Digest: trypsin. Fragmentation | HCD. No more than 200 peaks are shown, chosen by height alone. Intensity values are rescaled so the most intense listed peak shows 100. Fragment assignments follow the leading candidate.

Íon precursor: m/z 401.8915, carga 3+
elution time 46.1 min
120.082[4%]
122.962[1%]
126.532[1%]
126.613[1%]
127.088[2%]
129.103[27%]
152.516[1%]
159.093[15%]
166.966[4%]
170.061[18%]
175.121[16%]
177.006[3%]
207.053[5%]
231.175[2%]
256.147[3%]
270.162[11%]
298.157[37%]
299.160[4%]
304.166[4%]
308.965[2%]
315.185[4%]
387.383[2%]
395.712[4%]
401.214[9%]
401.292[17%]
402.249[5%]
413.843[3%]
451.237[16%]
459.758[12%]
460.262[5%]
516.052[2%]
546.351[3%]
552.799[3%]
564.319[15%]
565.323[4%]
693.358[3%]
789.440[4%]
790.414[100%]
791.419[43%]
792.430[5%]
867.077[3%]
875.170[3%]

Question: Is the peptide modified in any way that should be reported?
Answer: Affirmative: deamidation on Q5.

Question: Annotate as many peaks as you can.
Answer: y1 (175.121), y2 (304.166), y3 (451.237), y4 (564.319), y5 (693.358), y6 (790.414), y6^2 (395.712), y7^2 (459.758), y8^2 (552.799), int(WK) (315.185), imm(F) (120.082), imm(W) (159.093), y7^2 M+1 (460.262), y4 M+1 (565.323), y6 M+1 (791.419)

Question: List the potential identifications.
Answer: VWKPQ[Deamidated]LFER (high, 99%)

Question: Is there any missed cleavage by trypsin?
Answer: No missed sites.

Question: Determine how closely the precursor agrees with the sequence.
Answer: The calculated m/z is 401.8889, so the error is +6.5 ppm.

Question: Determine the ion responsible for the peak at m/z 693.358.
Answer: mz=693.358; ion=y5; description=the last 5 residues (QLFER), charge 1+